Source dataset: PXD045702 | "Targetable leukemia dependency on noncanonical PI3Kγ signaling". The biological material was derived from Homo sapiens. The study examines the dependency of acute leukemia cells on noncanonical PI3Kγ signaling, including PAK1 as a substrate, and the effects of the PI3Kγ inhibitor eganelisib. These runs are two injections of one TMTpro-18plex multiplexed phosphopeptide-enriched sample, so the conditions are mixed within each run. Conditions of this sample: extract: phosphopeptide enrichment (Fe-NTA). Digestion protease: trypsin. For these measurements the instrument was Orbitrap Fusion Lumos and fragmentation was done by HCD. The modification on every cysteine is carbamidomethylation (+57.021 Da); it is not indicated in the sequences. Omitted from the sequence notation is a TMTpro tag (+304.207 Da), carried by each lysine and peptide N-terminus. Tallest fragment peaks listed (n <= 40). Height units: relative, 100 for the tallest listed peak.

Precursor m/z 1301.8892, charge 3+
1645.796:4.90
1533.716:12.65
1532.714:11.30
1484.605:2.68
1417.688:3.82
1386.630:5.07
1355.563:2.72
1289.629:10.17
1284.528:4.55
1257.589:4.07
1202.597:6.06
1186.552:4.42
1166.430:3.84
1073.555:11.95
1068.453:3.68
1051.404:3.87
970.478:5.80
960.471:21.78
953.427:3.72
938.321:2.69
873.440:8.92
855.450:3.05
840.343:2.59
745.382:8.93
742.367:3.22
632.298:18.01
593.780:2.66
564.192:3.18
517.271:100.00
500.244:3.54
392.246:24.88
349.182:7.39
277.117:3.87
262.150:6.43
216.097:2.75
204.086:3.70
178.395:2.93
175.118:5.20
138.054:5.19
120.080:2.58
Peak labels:
- 517.271: y5
- 392.246: b1
- 960.471: y9
- 632.298: y6
- 1533.716: y14 isotope
- 1073.555: y10
- 1532.714: y14
- 1289.629: y12
- 745.382: y7
- 873.440: y8
- 349.182: y3
- 262.150: y2
- 1202.597: y11
- 175.118: y1
- 1645.796: y15
- 1284.528: b9-H3PO4
- 1051.404: b6
- 277.117: int FE
- 1166.430: b7
- 1417.688: y13
- 953.427: b6-H3PO4
- 1068.453: b7-H3PO4
- 500.244: y5-NH3
- 216.097: int QS
- 1355.563: b10-H3PO4
- 938.321: b5
- 1484.605: b11-H3PO4
- 840.343: b5-H3PO4
- 120.080: immonium F
Hits:
- SPS[Phospho]S[Phospho]DLDTDAEGDDFELLDQSELSQLDPASSR, 90%
Formula: C149[13C]7H246N38[15N]2O72P2 | Bonds covered: 18 of 31 | Source protein: Reticulophagy regulator 3 (RETREG3, Q86VR2) | Residues: 433-464 | Organism: Homo sapiens | Residues the ladder does not order: P2-D5, T8-L17, P28-A29